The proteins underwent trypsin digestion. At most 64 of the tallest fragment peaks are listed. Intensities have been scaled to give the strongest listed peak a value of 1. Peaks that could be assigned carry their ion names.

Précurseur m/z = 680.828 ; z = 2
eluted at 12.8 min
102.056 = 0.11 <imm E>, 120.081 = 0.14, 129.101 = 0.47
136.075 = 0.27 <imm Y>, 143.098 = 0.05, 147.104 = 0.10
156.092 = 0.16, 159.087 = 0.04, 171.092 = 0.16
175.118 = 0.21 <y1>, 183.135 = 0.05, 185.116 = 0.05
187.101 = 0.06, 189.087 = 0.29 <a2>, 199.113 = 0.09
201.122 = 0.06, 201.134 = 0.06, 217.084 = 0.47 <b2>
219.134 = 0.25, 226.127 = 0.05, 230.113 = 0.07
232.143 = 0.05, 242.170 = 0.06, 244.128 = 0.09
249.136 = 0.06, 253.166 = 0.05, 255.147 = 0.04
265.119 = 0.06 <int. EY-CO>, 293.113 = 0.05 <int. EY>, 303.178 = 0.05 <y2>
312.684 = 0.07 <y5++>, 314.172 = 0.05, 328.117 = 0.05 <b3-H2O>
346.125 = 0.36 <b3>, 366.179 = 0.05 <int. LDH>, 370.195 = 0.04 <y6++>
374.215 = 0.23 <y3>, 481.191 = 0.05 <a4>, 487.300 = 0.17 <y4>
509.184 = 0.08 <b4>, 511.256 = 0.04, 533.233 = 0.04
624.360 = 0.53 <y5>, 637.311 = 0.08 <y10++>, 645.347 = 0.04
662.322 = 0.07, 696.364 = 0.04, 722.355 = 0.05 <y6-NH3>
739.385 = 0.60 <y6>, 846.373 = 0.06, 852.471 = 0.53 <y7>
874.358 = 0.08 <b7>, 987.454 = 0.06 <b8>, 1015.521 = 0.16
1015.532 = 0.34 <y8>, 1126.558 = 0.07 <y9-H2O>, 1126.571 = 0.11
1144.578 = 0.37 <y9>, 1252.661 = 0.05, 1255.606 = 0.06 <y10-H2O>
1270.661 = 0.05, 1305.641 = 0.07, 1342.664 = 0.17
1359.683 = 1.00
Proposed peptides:
#1 SEEYLDHIAQR 99%
Chemical formula: C58H89N17O21
Matched intensity: 56%
Bonds covered: 10 of 10
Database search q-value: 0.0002
Precursor neutral mass: 1359.641 Da
Peptide ends: one end was not made by the enzyme